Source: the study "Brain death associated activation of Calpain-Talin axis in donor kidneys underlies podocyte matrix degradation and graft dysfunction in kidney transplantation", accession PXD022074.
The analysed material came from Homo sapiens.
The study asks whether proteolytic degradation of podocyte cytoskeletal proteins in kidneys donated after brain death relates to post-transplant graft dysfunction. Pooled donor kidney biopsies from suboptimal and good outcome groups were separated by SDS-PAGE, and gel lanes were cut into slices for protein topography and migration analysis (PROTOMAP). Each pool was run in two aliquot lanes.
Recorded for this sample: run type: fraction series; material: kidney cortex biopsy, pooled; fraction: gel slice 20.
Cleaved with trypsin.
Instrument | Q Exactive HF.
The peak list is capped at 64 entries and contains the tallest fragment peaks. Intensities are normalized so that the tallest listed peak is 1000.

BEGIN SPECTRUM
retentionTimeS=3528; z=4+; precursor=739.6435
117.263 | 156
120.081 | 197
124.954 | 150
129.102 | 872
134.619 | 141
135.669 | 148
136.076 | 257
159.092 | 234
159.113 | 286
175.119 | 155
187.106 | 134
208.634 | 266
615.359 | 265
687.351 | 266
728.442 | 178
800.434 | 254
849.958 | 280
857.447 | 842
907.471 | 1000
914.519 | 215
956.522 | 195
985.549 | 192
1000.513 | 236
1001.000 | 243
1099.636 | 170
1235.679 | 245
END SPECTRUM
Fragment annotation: Imm-F at 120.081, y1-H2O at 129.102, Imm-W at 159.092, int(VS-CO) at 159.113, int(VS) at 187.106, y5 at 615.359, b6 at 687.351, y6 at 728.442, b7 at 800.434, y14^2 at 849.958, b8 at 857.447, y15^2 at 907.471, y7 at 914.519, b9 at 956.522, y8 at 985.549, y17^2 at 1000.513
Candidate peptides:
1. KLGC[+57.0215]EVLGVSVDSQFTHLAWINTPRK	90%
Molecular formula: C132H211N37O38S
Calculated monoisotopic mass: 2954.5436 Da
Matched intensity: 75%
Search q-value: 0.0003
Protein match: Peroxiredoxin-2 (PRDX2, P32119)
Residues: 67-92
Taxon: Homo sapiens
Order taken from the database: K1-V6, S10-V11, S13-L18, N22-K26